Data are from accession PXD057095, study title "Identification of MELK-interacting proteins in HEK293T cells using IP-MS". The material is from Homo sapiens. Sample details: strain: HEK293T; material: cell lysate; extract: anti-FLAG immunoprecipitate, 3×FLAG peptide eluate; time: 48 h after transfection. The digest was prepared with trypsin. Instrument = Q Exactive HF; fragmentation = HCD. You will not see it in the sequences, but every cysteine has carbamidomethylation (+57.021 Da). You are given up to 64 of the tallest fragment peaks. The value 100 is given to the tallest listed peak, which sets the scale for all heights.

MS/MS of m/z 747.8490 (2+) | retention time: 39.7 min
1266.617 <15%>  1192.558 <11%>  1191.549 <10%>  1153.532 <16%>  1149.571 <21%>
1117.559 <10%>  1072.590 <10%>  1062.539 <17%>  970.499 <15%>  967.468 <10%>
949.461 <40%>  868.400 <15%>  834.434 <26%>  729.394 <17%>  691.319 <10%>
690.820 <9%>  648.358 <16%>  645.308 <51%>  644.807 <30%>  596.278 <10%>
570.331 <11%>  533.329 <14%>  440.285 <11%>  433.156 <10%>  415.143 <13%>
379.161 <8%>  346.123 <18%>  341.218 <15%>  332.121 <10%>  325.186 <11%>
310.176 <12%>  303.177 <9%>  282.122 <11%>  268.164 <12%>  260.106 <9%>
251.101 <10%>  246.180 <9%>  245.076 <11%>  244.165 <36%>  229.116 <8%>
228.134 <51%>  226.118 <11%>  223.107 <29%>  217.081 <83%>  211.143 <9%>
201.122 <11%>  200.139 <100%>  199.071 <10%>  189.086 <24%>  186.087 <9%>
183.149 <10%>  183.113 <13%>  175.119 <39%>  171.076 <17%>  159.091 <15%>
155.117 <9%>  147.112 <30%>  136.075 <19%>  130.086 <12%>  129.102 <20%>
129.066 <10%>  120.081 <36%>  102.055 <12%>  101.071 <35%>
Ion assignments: 147.112 = y1, 246.180 = y2, 533.329 = y5, 648.358 = y6, 834.434 = y7, 949.461 = y8, 1062.539 = y9, 1149.571 = y10, 217.081 = b2, 346.123 = b3, 433.156 = b4, 129.102 = y1-H2O, 130.086 = y1-NH3, 199.071 = b2-H2O, 415.143 = b4-H2O, 189.086 = a2, 102.055 = imm E, 159.091 = imm W
Peptide matches:
1. TDESLDWDSSLVK	99%
PTMs: none
Elemental formula: C64H99N15O26
Error: -3.4 ppm
Matched intensity: 32%
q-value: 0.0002
Organism: Homo sapiens
Precursor neutral mass: 1493.683 Da
Residues whose order the peaks leave open: T1-D2, S9-L11